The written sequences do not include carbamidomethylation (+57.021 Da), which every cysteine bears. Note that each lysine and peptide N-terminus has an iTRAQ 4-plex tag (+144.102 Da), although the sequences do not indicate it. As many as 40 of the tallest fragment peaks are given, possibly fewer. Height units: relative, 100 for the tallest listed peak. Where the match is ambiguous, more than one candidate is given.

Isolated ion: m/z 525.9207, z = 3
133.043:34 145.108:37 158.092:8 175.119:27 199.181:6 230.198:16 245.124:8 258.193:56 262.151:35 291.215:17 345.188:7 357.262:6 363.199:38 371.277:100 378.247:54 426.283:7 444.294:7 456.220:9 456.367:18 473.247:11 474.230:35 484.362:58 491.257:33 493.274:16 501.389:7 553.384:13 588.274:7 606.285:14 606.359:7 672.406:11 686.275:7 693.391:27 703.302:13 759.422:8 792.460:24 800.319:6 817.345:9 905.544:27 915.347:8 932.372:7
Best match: unassigned
Neutral mass: 1574.740 Da

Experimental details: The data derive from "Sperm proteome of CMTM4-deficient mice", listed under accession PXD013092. Sample origin: Mus musculus. The sample: material: sperm; itraq mix: Cmtm4 knockout and wild type. Proteolysis: trypsin. The mass spectrometer was Q Exactive.